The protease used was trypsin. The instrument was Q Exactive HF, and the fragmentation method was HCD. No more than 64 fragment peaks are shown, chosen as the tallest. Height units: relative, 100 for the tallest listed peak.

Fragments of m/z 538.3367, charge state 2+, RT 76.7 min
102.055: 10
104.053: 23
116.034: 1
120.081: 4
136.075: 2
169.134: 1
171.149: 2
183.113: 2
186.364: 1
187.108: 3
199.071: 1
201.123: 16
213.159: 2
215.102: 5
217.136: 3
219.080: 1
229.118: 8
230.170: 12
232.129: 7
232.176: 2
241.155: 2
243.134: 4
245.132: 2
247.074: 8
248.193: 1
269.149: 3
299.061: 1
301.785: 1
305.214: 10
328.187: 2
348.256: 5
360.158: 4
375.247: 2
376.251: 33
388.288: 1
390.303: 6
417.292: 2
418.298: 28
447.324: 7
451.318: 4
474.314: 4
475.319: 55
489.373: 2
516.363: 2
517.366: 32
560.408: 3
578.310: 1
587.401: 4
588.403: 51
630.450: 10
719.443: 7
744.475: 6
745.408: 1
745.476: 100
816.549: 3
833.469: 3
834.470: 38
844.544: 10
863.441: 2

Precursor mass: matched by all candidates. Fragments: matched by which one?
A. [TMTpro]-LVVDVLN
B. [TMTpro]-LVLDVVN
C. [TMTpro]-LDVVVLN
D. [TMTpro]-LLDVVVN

B
Matched ions (b and y): 2 for A, 6 for B, 1 for C and 4 for D.

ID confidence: 90%
Annotated peaks: 232.129 (y2), 418.298 (b1), 517.366 (b2), 630.450 (b3), 745.476 (b4), 844.544 (b5), 116.034 (y1-NH3), 215.102 (y2-NH3), 390.303 (a1), 489.373 (a2), 816.549 (a5), 328.187 (int(VLD)), 305.214 (intact tag)